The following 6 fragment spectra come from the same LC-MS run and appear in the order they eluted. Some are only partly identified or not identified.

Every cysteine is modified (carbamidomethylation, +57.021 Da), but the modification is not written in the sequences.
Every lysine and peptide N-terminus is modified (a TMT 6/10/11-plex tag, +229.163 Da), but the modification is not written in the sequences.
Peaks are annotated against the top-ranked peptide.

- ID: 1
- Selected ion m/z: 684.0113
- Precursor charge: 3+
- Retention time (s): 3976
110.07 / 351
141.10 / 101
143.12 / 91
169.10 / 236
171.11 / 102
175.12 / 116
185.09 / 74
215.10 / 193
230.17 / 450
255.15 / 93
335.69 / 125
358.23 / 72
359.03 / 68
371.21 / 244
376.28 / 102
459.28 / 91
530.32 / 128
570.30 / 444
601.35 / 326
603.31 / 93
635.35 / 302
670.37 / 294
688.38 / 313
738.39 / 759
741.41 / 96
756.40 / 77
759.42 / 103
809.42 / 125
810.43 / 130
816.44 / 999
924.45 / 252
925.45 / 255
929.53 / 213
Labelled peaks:
internal AP-CO 141.10
internal GL-CO 143.12
internal AP 169.10
internal GL 171.11
y1+ 175.12
internal VD 215.10
cleaved tag 230.17
b1+ 358.23
b2+ 459.28
b3+ 530.32
y6-H3PO4+ 570.30
b4+ 601.35
b5-H2O+ 670.37
b5+ 688.38
y8-H3PO4+ 738.39
b6-H2O+ 741.41
b6+ 759.42
y9-H3PO4+ 809.42
y9-H3PO4+ isotope 810.43
b7+ 816.44
y10-H3PO4+ 924.45
y10-H3PO4+ isotope 925.45
b8+ 929.53
Putative peptide: QTAASAGLVDAPAPS(ph)AASR [possible, 55%]; or QTAASAGLVDAPAPSAAS(ph)R [possible, 45%]
Protein: Synapsin-2 (Syn2, Q64332)
Residues: 94-112
Species: Mus musculus
Neutral mass: 2049.012 Da

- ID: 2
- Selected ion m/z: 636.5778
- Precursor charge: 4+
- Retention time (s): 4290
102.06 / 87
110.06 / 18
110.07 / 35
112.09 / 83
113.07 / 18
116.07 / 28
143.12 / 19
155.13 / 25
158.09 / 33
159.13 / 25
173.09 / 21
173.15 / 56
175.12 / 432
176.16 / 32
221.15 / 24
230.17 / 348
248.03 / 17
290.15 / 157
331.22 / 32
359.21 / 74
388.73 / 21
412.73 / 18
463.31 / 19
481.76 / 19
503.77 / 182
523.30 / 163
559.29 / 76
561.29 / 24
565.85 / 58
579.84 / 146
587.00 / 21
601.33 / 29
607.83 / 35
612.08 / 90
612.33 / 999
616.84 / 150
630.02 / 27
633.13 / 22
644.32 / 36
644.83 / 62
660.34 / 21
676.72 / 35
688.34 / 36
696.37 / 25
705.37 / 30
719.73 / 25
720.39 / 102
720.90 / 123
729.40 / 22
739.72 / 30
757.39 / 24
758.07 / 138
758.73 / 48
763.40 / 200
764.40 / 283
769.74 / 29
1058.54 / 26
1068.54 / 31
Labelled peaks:
imm. E 102.06
imm. R-NH3 112.09
y1-NH3+ 158.09
y1+ 175.12
cleaved tag 230.17
y2+ 290.15
a1+ 331.22
b1+ 359.21
y4++ 388.73
y6++ 503.77
b5++ 523.30
b3+ 559.29
y7++ 561.29
b6++ 579.84
prec-H3PO4++++ 612.08
y9-H3PO4++ 644.32
a4+ 660.34
b4+ 688.34
b9-H3PO4++ 720.39
b9-H3PO4++ isotope 720.90
Putative peptide: EAEEKLPS(ph)DTEKEDR [confident, 99%]
Elemental formula: C96[13C]12H179N23[15N]3O41P
Intensity explained: 45%
Protein: Reticulon-4 (Rtn4, Q99P72)
Residues: 946-960
Species: Mus musculus
Neutral mass: 2542.282 Da

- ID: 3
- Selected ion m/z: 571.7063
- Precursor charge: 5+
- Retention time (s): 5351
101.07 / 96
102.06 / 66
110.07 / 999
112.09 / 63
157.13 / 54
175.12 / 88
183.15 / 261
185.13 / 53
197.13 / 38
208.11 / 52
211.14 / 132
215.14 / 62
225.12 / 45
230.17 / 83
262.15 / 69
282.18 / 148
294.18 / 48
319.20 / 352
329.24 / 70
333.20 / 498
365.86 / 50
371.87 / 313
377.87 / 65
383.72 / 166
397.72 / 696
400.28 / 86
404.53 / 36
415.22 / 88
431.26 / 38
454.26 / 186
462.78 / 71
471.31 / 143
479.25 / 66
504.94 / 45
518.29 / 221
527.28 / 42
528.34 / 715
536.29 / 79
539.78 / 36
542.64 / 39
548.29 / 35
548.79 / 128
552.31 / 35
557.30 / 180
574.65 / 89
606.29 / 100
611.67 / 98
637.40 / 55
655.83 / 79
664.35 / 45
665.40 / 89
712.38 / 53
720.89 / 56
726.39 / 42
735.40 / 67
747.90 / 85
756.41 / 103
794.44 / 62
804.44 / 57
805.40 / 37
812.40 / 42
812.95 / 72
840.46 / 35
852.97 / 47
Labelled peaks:
imm. Q 101.07
imm. E 102.06
imm. H 110.07
imm. R-NH3 112.09
internal LA-CO 157.13
y1+ 175.12
internal PL-CO 183.15
internal LA 185.13
internal PL 211.14
cleaved tag 230.17
y2+ 262.15
internal PLA 282.18
b1+ 329.24
b5++ 333.20
b6++ 397.72
b2+ 400.28
y10+++ 404.53
y8-H3PO4++ 415.22
b7++ 454.26
b3+ 471.31
b8++ 518.29
b4+ 528.34
y10-H3PO4++ 557.30
y10++ 606.29
a5+ 637.40
y12-H3PO4++ 664.35
b5+ 665.40
y13-H3PO4++ 720.89
y14-H3PO4++ 756.41
b6+ 794.44
y14++ 805.40
y15-H3PO4++ 812.95
Putative peptide: VAAGHELQPLAIVDQRPSSRAS(ph)SR [unlikely, 35%]; or VAAGHELQPLAIVDQRPS(ph)SRASSR [unlikely, 30%]; or VAAGHELQPLAIVDQRPSS(ph)RASSR [unlikely, 25%]; or VAAGHELQPLAIVDQRPSSRASS(ph)R [unlikely, 5%]
Protein: Gap junction alpha-1 protein (Gja1, P23242)
Residues: 347-370
Species: Mus musculus
Neutral mass: 2853.495 Da

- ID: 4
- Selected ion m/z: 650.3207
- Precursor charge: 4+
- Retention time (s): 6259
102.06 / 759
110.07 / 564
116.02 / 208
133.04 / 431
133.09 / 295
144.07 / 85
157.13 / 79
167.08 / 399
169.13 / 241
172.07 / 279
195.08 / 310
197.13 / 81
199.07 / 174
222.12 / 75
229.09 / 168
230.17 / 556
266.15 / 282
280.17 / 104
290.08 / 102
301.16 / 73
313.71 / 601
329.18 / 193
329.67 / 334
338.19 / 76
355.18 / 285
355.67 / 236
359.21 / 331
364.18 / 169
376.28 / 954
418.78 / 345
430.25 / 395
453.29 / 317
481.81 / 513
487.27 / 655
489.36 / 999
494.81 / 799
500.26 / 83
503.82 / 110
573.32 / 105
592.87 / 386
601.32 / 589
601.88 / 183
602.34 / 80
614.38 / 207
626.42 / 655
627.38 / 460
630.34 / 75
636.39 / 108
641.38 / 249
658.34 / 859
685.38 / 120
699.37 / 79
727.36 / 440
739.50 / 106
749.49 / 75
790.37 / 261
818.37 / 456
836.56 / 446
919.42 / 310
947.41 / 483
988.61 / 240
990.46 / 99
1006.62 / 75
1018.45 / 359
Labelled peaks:
imm. E 102.06
imm. H 110.07
imm. C(cam) 133.04
internal PV-CO 169.13
internal GN 172.07
internal PV 197.13
internal GNG 229.09
cleaved tag 230.17
internal CE 290.08
y3++ 313.71
b1+ 359.21
y1+ 376.28
y5++ 418.78
b2+ 430.25
y6-H3PO4++ 453.29
b3+ 487.27
y2+ 489.36
y7-H3PO4++ 503.82
a4+ 573.32
b4+ 601.32
y9-H3PO4++ 601.88
y8++ 602.34
y3+ 626.42
a5+ 630.34
b5+ 658.34
y10-H3PO4++ 685.38
y4+ 739.50
a6+ 790.37
b6+ 818.37
y5+ 836.56
a7+ 919.42
b7+ 947.41
a8+ 990.46
y7-H3PO4+ 1006.62
b8+ 1018.45
Putative peptide: EAGNGCEAIS(ph)PVTS(ph)PLHLK [probable, 95%]
Elemental formula: C100[13C]8H180N26[15N]2O39P2S
Intensity explained: 65%
Protein: Protocadherin-19 (Pcdh19, Q80TF3)
Residues: 1054-1072
Species: Mus musculus
Neutral mass: 2597.254 Da

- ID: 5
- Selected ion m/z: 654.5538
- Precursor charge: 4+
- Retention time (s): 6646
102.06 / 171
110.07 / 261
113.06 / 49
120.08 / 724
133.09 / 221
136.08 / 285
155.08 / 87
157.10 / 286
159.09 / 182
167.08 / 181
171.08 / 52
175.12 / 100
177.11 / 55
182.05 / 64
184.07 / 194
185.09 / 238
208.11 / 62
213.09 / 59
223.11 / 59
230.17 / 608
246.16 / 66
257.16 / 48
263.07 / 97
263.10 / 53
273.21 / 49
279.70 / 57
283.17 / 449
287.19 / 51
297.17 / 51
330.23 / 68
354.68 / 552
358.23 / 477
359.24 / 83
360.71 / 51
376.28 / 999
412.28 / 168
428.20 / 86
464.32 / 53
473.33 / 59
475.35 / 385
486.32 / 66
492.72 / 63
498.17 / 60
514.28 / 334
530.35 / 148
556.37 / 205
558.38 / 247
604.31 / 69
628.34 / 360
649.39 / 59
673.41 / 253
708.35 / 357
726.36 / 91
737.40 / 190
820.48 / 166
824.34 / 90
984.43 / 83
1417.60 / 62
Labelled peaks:
imm. E 102.06
imm. F 120.08
imm. Y 136.08
cleaved tag 230.17
b1+ 287.19
a2+ 330.23
b2+ 358.23
y1+ 376.28
y2+ 475.35
b4-H3PO4+ 514.28
y3-CH4SO+ 558.38
y4-CH4SO+ 673.41
b6-H3PO4+ 726.36
y4+ 737.40
y5-CH4SO+ 820.48
b6+ 824.34
Putative peptide: GASS(ph)PDM(ox)EPSYGGGLFDM(ox)VK [likely, 70%]; or GAS(ph)SPDM(ox)EPSYGGGLFDM(ox)VK [unlikely, 15%]
Protein: Auxilin (Dnajc6, Q80TZ3)
Residues: 33-52
Species: Mus musculus
Neutral mass: 2614.186 Da

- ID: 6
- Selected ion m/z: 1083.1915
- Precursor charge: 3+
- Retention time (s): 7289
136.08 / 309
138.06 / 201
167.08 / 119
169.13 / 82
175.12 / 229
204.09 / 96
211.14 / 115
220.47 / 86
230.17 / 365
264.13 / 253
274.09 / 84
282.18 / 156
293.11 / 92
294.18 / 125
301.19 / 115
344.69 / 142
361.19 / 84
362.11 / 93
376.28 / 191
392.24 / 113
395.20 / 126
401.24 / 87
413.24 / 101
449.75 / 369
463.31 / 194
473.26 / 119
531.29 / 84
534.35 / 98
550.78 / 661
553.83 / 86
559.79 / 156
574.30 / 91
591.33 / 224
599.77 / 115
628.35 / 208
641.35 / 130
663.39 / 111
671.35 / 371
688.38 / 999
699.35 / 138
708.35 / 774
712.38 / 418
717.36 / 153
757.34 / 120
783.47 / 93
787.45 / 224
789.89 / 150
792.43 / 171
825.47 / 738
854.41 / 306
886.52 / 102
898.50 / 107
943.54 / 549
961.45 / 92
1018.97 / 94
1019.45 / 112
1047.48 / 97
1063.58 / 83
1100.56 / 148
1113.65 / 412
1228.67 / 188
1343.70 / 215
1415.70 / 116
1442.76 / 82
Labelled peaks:
imm. Y 136.08
y1+ 175.12
cleaved tag 230.17
internal YE 293.11
internal VPP 294.18
b3++ 301.19
y6++ 344.69
b5-H3PO4++ 392.24
y3+ 395.20
b6-H3PO4++ 449.75
b8-H3PO4++ 550.78
y5-NH3+ 574.30
y5+ 591.33
b8++ 599.77
y6-NH3+ 671.35
y6+ 688.38
b11-H3PO4++ 708.35
b11++ 757.34
b5-H3PO4+ 783.47
y7+ 787.45
b12-H3PO4++ 789.89
b13-H3PO4++ 854.41
y8+ 886.52
b6-H3PO4+ 898.50
y9+ 943.54
b15-H3PO4++ 961.45
b16-H3PO4++ 1018.97
b17-H3PO4++ 1047.48
b8-H3PO4+ 1100.56
y11+ 1113.65
y12+ 1228.67
y13+ 1343.70
b11-H3PO4+ 1415.70
y14+ 1442.76
Putative peptide: SQRIS(ph)DSDISDYEVDDGIGVVPPVGYR [likely, 80%]; or S(ph)QRISDSDISDYEVDDGIGVVPPVGYR [unlikely, 15%]
Protein: Regulating synaptic membrane exocytosis protein 1 (Rims1, Q99NE5)
Residues: 736-762
Species: Mus musculus
Neutral mass: 3246.553 Da

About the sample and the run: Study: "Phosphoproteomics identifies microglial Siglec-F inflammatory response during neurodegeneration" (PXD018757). The sample was prepared from Mus musculus. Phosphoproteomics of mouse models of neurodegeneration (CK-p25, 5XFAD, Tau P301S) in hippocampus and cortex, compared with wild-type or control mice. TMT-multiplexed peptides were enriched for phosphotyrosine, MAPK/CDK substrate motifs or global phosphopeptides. Sample conditions: method: TMT labelled, phosphopeptide enrichment, LC-MS/MS. Peptides were produced with trypsin as the protease. Acquired with HCD fragmentation.